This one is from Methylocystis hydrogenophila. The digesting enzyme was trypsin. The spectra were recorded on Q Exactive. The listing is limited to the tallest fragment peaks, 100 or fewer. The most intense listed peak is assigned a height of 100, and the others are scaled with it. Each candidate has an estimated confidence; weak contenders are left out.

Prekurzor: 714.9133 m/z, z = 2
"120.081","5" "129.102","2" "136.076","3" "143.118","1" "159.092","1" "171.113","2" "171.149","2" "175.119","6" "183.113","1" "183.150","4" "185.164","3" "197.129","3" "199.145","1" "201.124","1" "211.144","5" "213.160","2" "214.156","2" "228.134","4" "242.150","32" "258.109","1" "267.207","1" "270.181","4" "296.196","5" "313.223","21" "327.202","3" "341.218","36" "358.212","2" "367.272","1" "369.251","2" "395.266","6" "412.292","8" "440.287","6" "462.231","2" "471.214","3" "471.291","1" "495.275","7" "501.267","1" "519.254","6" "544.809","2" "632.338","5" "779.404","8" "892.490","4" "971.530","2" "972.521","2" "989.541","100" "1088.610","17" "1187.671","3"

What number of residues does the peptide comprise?
14 residues in total.

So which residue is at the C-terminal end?
Arginine, i.e. R.

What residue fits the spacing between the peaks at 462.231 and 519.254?
Here the gap is 57.023, a match for glycine (G) with its residue mass of 57.021.

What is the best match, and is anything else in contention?
1) AGLVVPLFIGSAER (0.99)

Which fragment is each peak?
120.081 (immonium F) | 143.118 (internal-GL-CO) | 171.113 (internal-GL) | 171.149 (internal-VV-CO) | 175.119 (y1) | 183.150 (internal-PL-CO) | 185.164 (internal-LV-CO) | 197.129 (internal-VP) | 199.145 (internal-VV) | 211.144 (internal-PL) | 213.160 (internal-LV) | 214.156 (a3) | 242.150 (b3) | 270.181 (internal-GLV) | 296.196 (internal-VVP) | 313.223 (a4) | 341.218 (b4) | 358.212 (internal-PLF) | 369.251 (internal-GLVV) | 412.292 (a5) | 440.287 (b5) | 462.231 (y4) | 495.275 (y9++) | 519.254 (y5) | 544.809 (y10++) | 632.338 (y6) | 779.404 (y7) | 892.490 (y8) | 971.530 (y9-H2O) | 972.521 (y9-NH3) | 989.541 (y9) | 1088.610 (y10) | 1187.671 (y11)

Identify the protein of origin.
Elongation factor G (F7D13_04020, A0ABX6EEM7, Methylocystis rosea), residues 261 to 274; it is shared, with other genes numbering 1.